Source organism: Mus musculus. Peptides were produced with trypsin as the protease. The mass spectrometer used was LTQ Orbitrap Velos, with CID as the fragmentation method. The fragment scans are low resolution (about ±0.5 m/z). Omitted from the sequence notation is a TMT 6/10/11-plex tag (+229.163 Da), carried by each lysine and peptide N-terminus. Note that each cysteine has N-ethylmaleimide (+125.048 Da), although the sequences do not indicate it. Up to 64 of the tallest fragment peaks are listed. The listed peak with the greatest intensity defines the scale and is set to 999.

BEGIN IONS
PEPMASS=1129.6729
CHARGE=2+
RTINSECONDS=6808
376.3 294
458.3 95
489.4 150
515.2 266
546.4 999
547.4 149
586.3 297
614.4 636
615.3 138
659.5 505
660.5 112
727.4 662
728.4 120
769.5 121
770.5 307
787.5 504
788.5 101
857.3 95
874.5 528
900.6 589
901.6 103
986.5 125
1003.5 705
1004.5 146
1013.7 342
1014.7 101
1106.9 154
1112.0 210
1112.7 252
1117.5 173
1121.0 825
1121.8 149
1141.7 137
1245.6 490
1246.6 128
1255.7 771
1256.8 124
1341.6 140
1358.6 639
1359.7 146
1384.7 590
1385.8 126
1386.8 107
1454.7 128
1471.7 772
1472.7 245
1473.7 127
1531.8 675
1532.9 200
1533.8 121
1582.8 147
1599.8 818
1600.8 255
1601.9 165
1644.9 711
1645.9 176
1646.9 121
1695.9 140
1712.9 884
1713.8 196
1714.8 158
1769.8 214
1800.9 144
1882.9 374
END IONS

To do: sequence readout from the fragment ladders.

At charge 2+, a precursor m/z of 1129.6729 gives a neutral mass of 2257.331 Da.

y-ion series, C-terminus onward, starting at 19.018 (water plus a proton):
y1 376.3: +357.3 = K(+229.16)
y2 489.4: +113.1 = L/I
y3 546.4: +57.0 = G
y4 659.5: +113.1 = L/I
y5 787.5: +128.0 = Q
y6 900.6: +113.1 = L/I
y7 1013.7: +113.1 = L/I
y8 1141.7: +128.0 = Q
y9 1255.7: +114.0 = N
y10 1384.7: +129.0 = E
y11 1531.8: +147.1 = F
y12 1644.9: +113.1 = L/I
y? 1800.9: +156.0 = a gap that could be R, or G + V
What is left from the last y ion to MH+: 457.4 = a gap (residues unknown)

b series read N-terminus first; origin at a proton (1.007):
b? 458.3: +457.3 = a gap (residues unknown)
b? 515.2: +56.9 = G
b? 614.4: +99.2 = V
b? 727.4: +113.0 = L/I
b? 874.5: +147.1 = F
b? 1003.5: +129.0 = E
b? 1117.5: +114.0 = N
b? 1245.6: +128.1 = Q
b? 1358.6: +113.0 = L/I
b? 1471.7: +113.1 = L/I
b? 1599.8: +128.1 = Q
b? 1712.9: +113.1 = L/I
b? 1769.8: +56.9 = G
b? 1882.9: +113.1 = L/I
From the end of the b ladder to the whole peptide (MH+, less water): 357.4 = K(+229.16)

That gives [457.3]GVLFENQLLQLGLK; these steps do not settle the rest. Each L may be isoleucine.

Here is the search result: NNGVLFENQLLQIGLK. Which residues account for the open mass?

457.3 = (tmt)-NN (calculated 457.249)
Calculated mass 2257.320 Da; observed 2257.331 Da.

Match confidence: 99%
Fragment matches:
376.3  y1+
458.3  b2+
489.4  y2+
515.2  b3+
546.4  y3+
547.4  y3+ 13C
586.3  a4+
614.4  b4+
615.3  b4+ 13C
659.5  y4+
660.5  y4+ 13C
727.4  b5+
728.4  b5+ 13C
769.5  y5-H2O+
770.5  y5-NH3+
787.5  y5+
788.5  y5+ 13C
857.3  b6-NH3+
874.5  b6+
900.6  y6+
901.6  y6+ 13C
986.5  b7-NH3+
1003.5  b7+
1004.5  b7+ 13C
1013.7  y7+
1014.7  y7+ 13C
1117.5  b8+
1121.0  parent-H2O++
1141.7  y8+
1245.6  b9+
1246.6  b9+ 13C
1255.7  y9+
1256.8  y9+ 13C
1341.6  b10-NH3+
1358.6  b10+
1359.7  b10+ 13C
1384.7  y10+
1385.8  y10+ 13C
1454.7  b11-NH3+
1471.7  b11+
1472.7  b11+ 13C
1531.8  y11+
1532.9  y11+ 13C
1582.8  b12-NH3+
1599.8  b12+
1600.8  b12+ 13C
1644.9  y12+
1645.9  y12+ 13C
1695.9  b13-NH3+
1712.9  b13+
1713.8  b13+ 13C
1769.8  b14+
1800.9  y14+
1882.9  b15+